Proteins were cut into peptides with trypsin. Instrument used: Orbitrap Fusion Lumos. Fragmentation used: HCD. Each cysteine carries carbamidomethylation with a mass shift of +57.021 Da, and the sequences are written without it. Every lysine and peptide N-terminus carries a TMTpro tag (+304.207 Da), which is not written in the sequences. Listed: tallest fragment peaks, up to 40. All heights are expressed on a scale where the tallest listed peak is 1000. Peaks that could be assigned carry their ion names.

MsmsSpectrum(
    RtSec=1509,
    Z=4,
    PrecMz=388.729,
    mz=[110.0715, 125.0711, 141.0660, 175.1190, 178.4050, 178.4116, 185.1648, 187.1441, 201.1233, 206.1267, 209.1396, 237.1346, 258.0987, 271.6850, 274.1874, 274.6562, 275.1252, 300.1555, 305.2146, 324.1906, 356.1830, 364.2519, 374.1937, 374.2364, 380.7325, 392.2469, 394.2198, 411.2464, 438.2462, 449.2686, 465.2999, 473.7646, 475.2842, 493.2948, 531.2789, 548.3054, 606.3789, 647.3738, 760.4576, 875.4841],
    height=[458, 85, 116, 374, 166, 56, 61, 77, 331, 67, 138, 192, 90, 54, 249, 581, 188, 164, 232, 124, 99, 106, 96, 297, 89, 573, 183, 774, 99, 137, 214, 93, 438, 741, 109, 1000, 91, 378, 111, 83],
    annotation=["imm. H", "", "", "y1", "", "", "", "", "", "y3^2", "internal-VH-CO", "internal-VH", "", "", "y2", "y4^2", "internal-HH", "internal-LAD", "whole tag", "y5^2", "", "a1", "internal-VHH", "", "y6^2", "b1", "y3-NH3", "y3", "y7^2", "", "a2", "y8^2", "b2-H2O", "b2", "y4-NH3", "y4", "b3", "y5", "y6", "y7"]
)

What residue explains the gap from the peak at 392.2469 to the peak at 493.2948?
A gap of 101.0479 fits threonine (T), residue mass 101.0477.

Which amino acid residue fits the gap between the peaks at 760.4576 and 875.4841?
Subtraction gives 115.0265, which matches the residue mass of aspartate (D) (115.0269).

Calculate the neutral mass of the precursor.
Applying (m/z − 1.00728) × 4 yields 1550.887 Da.

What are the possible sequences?
1. STLADLVHHVR, probability 0.99

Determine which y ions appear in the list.
y1, y2, y3, y4, y5, y6, y7 and y8.

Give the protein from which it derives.
Transformation/transcription domain-associated protein (TRRAP, Q9Y4A5), residues 377 to 387.

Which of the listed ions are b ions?
b1, b2 and b3.

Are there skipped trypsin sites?
Zero.